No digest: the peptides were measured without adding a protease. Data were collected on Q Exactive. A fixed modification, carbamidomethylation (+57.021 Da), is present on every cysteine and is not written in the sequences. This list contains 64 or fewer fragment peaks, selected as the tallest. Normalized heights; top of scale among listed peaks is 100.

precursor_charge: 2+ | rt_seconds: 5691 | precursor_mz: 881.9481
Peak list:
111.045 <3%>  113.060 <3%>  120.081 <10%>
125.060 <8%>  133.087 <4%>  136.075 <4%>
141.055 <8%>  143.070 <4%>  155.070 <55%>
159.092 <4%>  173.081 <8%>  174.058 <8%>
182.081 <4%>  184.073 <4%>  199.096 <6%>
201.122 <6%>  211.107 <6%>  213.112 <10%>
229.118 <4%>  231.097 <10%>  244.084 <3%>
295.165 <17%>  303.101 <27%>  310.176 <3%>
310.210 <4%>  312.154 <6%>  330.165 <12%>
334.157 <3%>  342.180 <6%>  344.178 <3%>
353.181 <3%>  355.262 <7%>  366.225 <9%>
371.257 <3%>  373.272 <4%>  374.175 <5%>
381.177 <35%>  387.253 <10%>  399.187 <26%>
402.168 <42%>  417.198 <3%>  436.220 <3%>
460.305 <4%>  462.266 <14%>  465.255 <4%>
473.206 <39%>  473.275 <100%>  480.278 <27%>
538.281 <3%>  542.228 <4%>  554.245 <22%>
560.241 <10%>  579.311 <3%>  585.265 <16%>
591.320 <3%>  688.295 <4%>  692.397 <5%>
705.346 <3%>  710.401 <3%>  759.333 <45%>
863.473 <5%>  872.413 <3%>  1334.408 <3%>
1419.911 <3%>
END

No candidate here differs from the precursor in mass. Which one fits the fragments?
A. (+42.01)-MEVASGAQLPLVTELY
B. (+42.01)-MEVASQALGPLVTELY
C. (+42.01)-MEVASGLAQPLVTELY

It is B, (+42.01)-MEVASQALGPLVTELY.

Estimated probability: 99%
Marked peaks: [(759.333, "b7"), (402.168, "b3"), (473.206, "b4"), (303.101, "b2"), (295.165, "y2"), (330.165, "VTE internal"), (560.241, "b5"), (174.058, "b1"), (312.154, "VTE-H2O internal"), (374.175, "a3"), (688.295, "b6"), (182.081, "y1"), (136.075, "imm(Y)"), (542.228, "b5-H2O"), (310.210, "PLV internal"), (872.413, "b8"), (344.178, "TEL internal")]